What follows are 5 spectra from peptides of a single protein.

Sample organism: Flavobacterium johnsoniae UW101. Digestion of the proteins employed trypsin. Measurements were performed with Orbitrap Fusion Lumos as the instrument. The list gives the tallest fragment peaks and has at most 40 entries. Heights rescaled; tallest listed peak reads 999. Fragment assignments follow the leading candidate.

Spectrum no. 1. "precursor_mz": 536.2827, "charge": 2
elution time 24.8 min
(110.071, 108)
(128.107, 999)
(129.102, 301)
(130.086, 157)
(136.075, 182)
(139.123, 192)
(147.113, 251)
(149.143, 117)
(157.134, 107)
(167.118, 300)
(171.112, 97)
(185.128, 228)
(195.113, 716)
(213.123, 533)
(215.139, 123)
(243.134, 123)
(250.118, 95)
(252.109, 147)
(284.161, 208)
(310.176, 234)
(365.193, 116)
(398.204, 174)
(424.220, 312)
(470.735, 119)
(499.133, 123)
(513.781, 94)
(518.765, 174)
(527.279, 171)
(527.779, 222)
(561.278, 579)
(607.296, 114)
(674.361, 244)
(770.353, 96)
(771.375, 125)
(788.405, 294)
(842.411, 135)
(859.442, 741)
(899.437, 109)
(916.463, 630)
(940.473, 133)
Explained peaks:
m/z 147.11: y1
m/z 310.18: y2
m/z 424.22: y3
m/z 561.28: y4
m/z 674.36: y5
m/z 788.41: y6
m/z 859.44: y7
m/z 916.46: y8
m/z 213.12: b2
m/z 284.16: b3
m/z 398.20: b4
m/z 129.10: y1-18
m/z 130.09: y1-17
m/z 771.38: y6-17
m/z 842.41: y7-17
m/z 899.44: y8-17
m/z 195.11: b2-18
m/z 128.11: a1
m/z 185.13: a2
m/z 527.28: prec-18^2
m/z 252.11: internal HN
m/z 365.19: internal NIH
m/z 110.07: immonium H
m/z 136.08: immonium Y
m/z 527.78: prec-18^2 isotope
ID: (+42.01)-IGANIHNYK (90%)

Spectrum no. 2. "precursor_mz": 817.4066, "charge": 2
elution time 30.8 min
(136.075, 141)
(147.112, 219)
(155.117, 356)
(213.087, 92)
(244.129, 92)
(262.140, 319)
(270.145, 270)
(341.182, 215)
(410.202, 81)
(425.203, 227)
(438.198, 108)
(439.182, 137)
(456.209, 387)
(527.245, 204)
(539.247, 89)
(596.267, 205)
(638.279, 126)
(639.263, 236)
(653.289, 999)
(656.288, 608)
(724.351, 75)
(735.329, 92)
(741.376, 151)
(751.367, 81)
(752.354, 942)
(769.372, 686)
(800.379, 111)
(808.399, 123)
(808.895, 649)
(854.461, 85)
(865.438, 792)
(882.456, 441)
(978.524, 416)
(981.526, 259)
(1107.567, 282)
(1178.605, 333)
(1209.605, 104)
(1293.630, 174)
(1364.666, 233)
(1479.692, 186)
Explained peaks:
m/z 147.11: y1
m/z 262.14: y2
m/z 425.20: y3
m/z 539.25: y4
m/z 596.27: y5
m/z 653.29: y6
m/z 752.35: y7
m/z 865.44: y8
m/z 978.52: y9
m/z 1107.57: y10
m/z 1178.61: y11
m/z 1293.63: y12
m/z 1364.67: y13
m/z 1479.69: y14
m/z 155.12: b1
m/z 270.15: b2
m/z 341.18: b3
m/z 456.21: b4
m/z 527.25: b5
m/z 656.29: b6
m/z 769.37: b7
m/z 882.46: b8
m/z 981.53: b9
m/z 1209.61: b12
m/z 244.13: y2-18
m/z 735.33: y7-17
m/z 438.20: b4-18
m/z 439.18: b4-17
m/z 638.28: b6-18
m/z 639.26: b6-17
m/z 751.37: b7-18
m/z 741.38: a7
m/z 854.46: a8
m/z 808.40: prec-18^2
m/z 808.90: prec-17^2
m/z 136.08: immonium Y
ID: (+26.02)-KDADAEIIVGGNYDK (90%)

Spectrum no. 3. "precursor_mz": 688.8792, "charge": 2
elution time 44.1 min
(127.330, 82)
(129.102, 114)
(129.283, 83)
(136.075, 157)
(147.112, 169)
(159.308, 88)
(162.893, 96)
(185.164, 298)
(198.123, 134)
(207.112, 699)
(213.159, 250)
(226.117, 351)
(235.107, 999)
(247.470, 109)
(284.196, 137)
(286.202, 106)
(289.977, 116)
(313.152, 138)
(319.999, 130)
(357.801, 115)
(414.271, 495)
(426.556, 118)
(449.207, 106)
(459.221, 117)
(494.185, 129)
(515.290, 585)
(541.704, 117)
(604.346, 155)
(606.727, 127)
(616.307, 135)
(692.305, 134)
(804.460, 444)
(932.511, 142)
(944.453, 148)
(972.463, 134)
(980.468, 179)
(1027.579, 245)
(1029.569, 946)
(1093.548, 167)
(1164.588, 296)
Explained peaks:
m/z 147.11: y1
m/z 414.27: y4
m/z 604.35: y5
m/z 804.46: y7
m/z 932.51: y8
m/z 1029.57: y9
m/z 515.29: y9^2
m/z 235.11: b2
m/z 129.10: y1-18
m/z 207.11: a2
m/z 198.12: internal PQ-28
m/z 226.12: internal PQ
m/z 313.15: internal PQS
m/z 616.31: internal PQSLW(+3.99)
m/z 136.08: immonium Y
ID: AYIPQSLW(+3.99)PAVK (90%)

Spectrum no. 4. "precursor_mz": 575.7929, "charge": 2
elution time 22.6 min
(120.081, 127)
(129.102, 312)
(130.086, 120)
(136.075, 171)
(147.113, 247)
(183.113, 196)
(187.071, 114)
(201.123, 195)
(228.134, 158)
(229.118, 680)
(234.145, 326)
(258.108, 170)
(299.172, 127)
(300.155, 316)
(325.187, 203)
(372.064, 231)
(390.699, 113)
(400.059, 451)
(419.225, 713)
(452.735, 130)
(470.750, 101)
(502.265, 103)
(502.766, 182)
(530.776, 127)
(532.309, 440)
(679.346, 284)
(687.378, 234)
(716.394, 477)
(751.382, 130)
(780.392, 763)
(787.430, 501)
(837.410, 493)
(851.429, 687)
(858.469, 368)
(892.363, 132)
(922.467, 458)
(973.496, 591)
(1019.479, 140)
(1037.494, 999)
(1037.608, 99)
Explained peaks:
m/z 147.11: y1
m/z 234.15: y2
m/z 419.23: y4
m/z 532.31: y5
m/z 679.35: y6
m/z 780.39: y7
m/z 390.70: y7^2
m/z 851.43: y8
m/z 922.47: y9
m/z 1037.49: y10
m/z 229.12: b2
m/z 300.16: b3
m/z 129.10: y1-18
m/z 130.09: y1-17
m/z 716.39: y7-64
m/z 787.43: y8-64
m/z 858.47: y9-64
m/z 452.74: y9-18^2
m/z 973.50: y10-64
m/z 1019.48: y10-18
m/z 201.12: a2
m/z 187.07: internal N(+0.98)A
m/z 258.11: internal N(+0.98)AA
m/z 299.17: internal IGQ
ID: IN(+0.98)AATM(+15.99)IGQSK (99%)

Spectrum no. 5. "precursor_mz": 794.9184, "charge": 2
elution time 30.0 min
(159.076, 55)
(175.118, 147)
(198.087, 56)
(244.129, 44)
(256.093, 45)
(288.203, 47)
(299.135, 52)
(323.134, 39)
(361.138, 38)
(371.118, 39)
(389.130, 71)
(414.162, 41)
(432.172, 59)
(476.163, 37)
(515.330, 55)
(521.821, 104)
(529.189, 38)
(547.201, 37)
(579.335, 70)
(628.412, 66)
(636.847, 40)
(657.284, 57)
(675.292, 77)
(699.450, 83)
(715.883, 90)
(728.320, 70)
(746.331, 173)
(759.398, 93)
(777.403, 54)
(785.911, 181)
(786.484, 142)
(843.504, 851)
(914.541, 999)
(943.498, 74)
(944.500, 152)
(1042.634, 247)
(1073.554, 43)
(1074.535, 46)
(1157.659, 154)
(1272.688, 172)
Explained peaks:
m/z 175.12: y1
m/z 288.20: y2
m/z 515.33: y4
m/z 628.41: y5
m/z 699.45: y6
m/z 786.48: y7
m/z 843.50: y8
m/z 914.54: y9
m/z 1042.63: y10
m/z 521.82: y10^2
m/z 1157.66: y11
m/z 579.34: y11^2
m/z 1272.69: y12
m/z 636.85: y12^2
m/z 715.88: y14^2
m/z 759.40: y15^2
m/z 159.08: b2
m/z 432.17: b5
m/z 547.20: b6
m/z 675.29: b7
m/z 746.33: b8
m/z 198.09: b3-18
m/z 299.14: b4-18
m/z 414.16: b5-18
m/z 529.19: b6-18
m/z 657.28: b7-18
m/z 728.32: b8-18
m/z 785.91: prec-18^2
m/z 244.13: internal DK
m/z 361.14: internal SGTN(+0.98)
m/z 389.13: internal GTN(+0.98)D
ID: ASGTN(+0.98)DKAGSALNLLR (99%)

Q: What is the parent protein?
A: L-glutamate gamma-semialdehyde dehydrogenase (Fjoh_1753, A5FJ30).

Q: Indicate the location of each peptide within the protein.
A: INAATMIGQSK (122-132), IGANIHNYK (277-285), AYIPQSLWPAVK (333-344), KDADAEIIVGGNYDK (387-401), ASGTNDKAGSALNLLR (503-518).

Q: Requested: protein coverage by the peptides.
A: Together they cover 63 out of 541 residues (12%).